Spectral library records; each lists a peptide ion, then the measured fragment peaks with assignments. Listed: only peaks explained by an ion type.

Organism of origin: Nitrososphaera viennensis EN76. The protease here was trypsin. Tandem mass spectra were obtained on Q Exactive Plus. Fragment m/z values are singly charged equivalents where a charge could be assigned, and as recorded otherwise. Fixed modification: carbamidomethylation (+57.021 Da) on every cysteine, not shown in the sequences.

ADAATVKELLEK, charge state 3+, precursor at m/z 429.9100
101.107 3 imm. K
102.055 18 imm. E
115.087 35 AA-CO internal
129.102 63 y1-H2O
130.086 30 y1-NH3
143.082 16 AA internal
145.097 4 AT-CO internal
147.113 58 y1
159.077 96 a2
173.092 7 AT internal
187.071 100 b2
226.119 13 AAT-H2O internal
243.134 4 EL internal
244.129 17 AAT internal
258.108 21 b3
258.144 29 y2-H2O
276.155 26 y2
359.157 5 DAAT internal
371.227 2 y3-H2O
380.232 2 y6^2+
389.239 11 y3
484.311 9 y4-H2O
502.325 11 y4
506.802 3 y9-H2O^2+
551.330 15 y10^2+
613.352 12 y5-H2O
631.362 16 y5
759.460 62 y6
858.531 22 y7
959.573 30 y8
1030.611 24 y9
1198.664 4 y11-H2O
1216.677 29 y11
ID confidence: 0.99

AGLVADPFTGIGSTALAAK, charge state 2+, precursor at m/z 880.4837
129.102 10 y1-H2O
130.087 2 y1-NH3
143.119 1 GL-CO internal
147.113 7 y1
171.113 4 GL internal
185.165 6 LV-CO internal
187.072 2 AD internal
213.160 2 LV internal
214.155 3 a3
217.134 4 PF-CO internal
218.151 4 y2
228.134 1 GIG internal
242.150 73 b3
245.129 1 PF internal
270.181 3 GLV internal
286.138 9 VAD internal
289.187 5 y3
313.224 22 a4
341.218 23 b4
384.259 8 y4-H2O
399.225 1 LVAD internal
402.273 5 y4
403.198 2 PFTG internal
412.256 9 b5
473.311 3 y5
499.288 5 a6
509.276 2 b6-H2O
516.284 4 PFTGI internal
527.282 9 b6
574.355 2 y6
661.381 3 y7
718.409 22 y8
888.517 19 y10
989.566 16 y11
1136.630 4 y12
1233.685 100 y13
1348.711 31 y14
1419.763 24 y15
ID confidence: 0.99

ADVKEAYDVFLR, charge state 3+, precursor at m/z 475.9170
120.081 58 imm. F
136.076 92 imm. Y
159.077 20 a2
175.119 30 y1
288.203 20 y2
435.269 100 y3
534.340 43 y4
614.307 9 b6
649.370 23 y5
ID confidence: 0.99